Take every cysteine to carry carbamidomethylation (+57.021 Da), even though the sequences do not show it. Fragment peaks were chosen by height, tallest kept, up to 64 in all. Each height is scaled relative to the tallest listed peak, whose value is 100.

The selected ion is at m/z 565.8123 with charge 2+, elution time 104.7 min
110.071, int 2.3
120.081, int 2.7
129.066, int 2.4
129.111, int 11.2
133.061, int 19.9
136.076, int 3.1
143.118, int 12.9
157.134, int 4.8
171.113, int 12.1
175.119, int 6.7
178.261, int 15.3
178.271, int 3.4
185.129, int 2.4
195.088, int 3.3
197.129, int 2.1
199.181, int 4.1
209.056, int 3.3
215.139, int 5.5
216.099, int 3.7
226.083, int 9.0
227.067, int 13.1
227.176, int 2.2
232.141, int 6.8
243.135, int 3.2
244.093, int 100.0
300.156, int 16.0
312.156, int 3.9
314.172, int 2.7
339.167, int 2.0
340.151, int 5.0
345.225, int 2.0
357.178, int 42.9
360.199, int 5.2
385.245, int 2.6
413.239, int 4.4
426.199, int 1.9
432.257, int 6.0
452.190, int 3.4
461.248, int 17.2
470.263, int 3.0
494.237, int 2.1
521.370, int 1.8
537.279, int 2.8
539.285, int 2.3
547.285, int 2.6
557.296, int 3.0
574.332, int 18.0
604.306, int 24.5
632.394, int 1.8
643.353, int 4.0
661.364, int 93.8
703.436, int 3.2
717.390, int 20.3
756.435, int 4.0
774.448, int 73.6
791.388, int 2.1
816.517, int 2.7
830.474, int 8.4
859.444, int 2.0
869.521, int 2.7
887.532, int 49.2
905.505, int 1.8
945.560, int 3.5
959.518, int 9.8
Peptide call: DQLLSLTQGR (prob. 0.99)
Mods: none
Molecular formula: C47H83N15O17
Precursor mass error: +0.8 ppm
Intensity explained: 67%
Bond coverage: 8 of 9
Taxon: Rhizobium etli
Measured neutral mass: 1129.610 Da
Stretches of unproven order: D1-Q2
Ions assigned: [(175.119, "y1"), (232.141, "y2"), (360.199, "y3"), (461.248, "y4"), (574.332, "y5"), (661.364, "y6"), (774.448, "y7"), (887.532, "y8"), (244.093, "b2"), (357.178, "b3"), (470.263, "b4"), (557.296, "b5"), (643.353, "y6-H2O"), (756.435, "y7-H2O"), (869.521, "y8-H2O"), (226.083, "b2-H2O"), (227.067, "b2-NH3"), (339.167, "b3-H2O"), (340.151, "b3-NH3"), (539.285, "b5-H2O"), (216.099, "a2"), (197.129, "int. LT-H2O"), (199.181, "int. LL-CO"), (215.139, "int. LT"), (227.176, "int. LL")]

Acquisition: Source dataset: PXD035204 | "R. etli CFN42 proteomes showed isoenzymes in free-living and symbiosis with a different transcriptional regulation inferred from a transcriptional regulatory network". Organism: Rhizobium etli CFN 42. Sample details: strain: CFN42; material: free-living cells; setting: free-living culture; time: 6 h growth; medium: minimal medium with ammonium chloride and succinate. The digestion used trypsin. Spectra were acquired by HCD fragmentation; the instrument was LTQ.